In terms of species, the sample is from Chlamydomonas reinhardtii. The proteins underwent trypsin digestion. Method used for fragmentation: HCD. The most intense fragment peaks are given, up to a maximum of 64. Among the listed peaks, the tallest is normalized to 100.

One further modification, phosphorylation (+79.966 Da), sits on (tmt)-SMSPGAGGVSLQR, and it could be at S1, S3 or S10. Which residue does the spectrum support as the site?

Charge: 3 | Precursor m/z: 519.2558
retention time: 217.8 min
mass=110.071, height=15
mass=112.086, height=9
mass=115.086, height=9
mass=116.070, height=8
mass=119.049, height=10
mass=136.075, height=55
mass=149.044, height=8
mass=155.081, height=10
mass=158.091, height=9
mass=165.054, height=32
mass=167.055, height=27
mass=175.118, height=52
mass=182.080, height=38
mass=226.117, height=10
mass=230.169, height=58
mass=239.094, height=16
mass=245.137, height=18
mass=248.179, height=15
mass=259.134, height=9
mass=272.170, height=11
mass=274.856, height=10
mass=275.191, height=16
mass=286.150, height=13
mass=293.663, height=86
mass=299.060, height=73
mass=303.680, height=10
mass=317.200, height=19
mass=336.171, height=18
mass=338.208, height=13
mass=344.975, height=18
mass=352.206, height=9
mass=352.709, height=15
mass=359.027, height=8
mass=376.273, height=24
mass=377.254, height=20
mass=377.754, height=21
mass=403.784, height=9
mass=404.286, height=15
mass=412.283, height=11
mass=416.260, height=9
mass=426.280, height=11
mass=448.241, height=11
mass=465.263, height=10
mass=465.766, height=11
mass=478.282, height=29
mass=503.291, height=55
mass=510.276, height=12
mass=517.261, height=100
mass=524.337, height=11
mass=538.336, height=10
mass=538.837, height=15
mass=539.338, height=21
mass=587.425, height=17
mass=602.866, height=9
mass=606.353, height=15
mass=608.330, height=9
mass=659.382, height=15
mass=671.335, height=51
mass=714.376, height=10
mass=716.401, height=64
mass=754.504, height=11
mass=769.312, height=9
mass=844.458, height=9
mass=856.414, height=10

Answer: S3 ((tmt)-SMS(ph)PGAGGVSLQR). S3 accounts for b1+ at 317.200 and b2+ at 448.241, which S1 cannot do. There is a fit between y4+ at 503.291, y6+ at 659.382 and y7+ at 716.401 and S3, and none between y4+ at 503.291, y6+ at 659.382 and y7+ at 716.401 and S10.

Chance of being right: 0.99
What each peak is:
ion	m/z
y1+	175.118
y3+	416.260
y4+	503.291
y6+	659.382
y7+	716.401
y9+	844.458
b1+	317.200
b2+	448.241
b5+	769.312
y1-NH3+	158.091
y2-NH3+	286.150
b3-H3PO4+	517.261
b5-H3PO4+	671.335
b8-H3PO4+	856.414
PGA internal	226.117
immonium R-NH3	112.086
intact tag	230.169